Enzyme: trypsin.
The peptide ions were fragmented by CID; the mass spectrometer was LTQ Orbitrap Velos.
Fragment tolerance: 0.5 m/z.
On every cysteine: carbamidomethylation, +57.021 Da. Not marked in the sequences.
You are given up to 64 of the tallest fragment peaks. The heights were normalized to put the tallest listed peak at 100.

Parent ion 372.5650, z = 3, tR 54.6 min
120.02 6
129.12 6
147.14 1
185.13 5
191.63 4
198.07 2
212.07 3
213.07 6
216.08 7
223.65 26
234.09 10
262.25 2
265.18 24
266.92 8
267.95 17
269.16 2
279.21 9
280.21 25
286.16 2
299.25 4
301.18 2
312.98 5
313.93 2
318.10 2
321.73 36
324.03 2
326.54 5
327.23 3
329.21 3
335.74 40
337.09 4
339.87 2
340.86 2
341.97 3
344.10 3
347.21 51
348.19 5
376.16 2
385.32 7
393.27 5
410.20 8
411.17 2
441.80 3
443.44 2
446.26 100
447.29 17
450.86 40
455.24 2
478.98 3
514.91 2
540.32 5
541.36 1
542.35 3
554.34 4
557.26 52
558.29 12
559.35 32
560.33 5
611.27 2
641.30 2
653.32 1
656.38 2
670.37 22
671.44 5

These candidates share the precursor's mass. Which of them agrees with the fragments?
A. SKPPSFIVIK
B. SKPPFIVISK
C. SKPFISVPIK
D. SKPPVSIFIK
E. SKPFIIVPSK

The answer is B. Match counts for b and y ions: 6 for A, 18 for B, 7 for C, 6 for D and 11 for E.

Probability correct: 99%
Fragment matches: imm(F) (120.02), y1-H2O (129.12), y4++ (223.65), y2 (234.09), b5++ (279.21), y5++ (280.21), y3-H2O (329.21), b6++ (335.74), y3 (347.21), b7++ (385.32), b4 (410.20), b4 iso1 (411.17), y4 (446.26), y4 iso1 (447.29), y8++ (450.86), b5 (557.26), b5 iso1 (558.29), y5 (559.35), y5 iso1 (560.33), b6 (670.37), b6 iso1 (671.44)